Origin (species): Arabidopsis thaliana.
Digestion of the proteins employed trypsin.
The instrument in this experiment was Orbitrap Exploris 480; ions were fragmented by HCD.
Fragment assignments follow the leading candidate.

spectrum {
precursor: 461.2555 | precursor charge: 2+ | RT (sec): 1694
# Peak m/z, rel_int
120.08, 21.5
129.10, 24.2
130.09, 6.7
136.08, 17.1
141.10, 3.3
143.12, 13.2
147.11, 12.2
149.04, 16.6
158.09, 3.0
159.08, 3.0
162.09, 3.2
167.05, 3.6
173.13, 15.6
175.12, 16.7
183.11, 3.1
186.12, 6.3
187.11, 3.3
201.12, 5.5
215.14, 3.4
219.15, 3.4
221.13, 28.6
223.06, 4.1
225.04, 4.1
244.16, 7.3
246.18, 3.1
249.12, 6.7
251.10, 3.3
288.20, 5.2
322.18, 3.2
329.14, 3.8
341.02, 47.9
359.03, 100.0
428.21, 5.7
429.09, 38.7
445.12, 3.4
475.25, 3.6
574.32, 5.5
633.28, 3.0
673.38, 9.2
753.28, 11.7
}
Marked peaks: 147.11 = y1 | 246.18 = y2 | 475.25 = y4 | 574.32 = y5 | 673.38 = y6 | 249.12 = b2 | 129.10 = y1-H2O | 130.09 = y1-NH3 | 221.13 = a2 | 329.14 = int VND | 428.21 = int VVND | 120.08 = imm F
Match: TFVVNDVK (secure)
Modifications: none
Molecular formula: C42H68N10O13
Intensity explained: 27%
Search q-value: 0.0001